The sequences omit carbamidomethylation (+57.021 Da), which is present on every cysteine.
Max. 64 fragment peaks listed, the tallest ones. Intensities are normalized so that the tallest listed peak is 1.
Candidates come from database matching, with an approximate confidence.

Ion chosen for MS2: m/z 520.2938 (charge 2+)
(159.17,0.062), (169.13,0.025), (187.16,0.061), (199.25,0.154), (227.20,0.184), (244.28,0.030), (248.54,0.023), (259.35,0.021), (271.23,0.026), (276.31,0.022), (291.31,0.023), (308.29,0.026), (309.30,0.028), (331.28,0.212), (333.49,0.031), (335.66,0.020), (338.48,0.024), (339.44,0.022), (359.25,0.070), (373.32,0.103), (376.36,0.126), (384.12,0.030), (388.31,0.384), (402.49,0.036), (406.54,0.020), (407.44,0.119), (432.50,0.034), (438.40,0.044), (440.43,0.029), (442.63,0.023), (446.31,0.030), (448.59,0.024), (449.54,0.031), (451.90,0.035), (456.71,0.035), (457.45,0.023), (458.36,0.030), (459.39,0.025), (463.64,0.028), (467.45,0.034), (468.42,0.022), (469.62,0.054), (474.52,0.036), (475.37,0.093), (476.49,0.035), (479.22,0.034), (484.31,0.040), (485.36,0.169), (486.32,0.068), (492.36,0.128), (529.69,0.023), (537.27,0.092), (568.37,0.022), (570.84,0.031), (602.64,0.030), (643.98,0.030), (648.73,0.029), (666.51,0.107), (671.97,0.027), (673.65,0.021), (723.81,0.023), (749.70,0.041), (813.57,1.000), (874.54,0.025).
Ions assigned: 291.31: y3; 438.40: y4; 537.27: y5; 666.51: y6; 813.57: y7; 407.44: y7²⁺; 227.20: b2; 602.64: b5; 749.70: b6; 485.36: b4-H2O; 199.25: a2; 475.37: a4; 486.32: b4-H2O M+1
Sequence: LIFEVFSGK (0.99)
Modifications: none; Elemental formula: C51H78N10O13; Error: -1.9 ppm; Cleavages seen: 5 of 8; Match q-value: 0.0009; Protein's organism: Drosophila melanogaster; Observed mass: 1038.573 Da

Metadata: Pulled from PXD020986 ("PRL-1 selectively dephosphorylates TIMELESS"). The analysed material came from Drosophila melanogaster. S2 cells transfected with kinases, tagged TIM/PER and PRL-1 or PRL-1 dsRNA; copper induction, MG132 and cycloheximide; immunoprecipitation, SDS-PAGE band excision, in-gel digestion; LTQ Orbitrap Elite phosphosite identification (Proteome Discoverer msf results). Recorded for this sample: strain: S2; material: cells, immunoprecipitated gel band. Digestion was done with trypsin. Mass spectrometer LTQ Orbitrap Elite, fragmentation CID. Fragment tolerance: 0.5 m/z.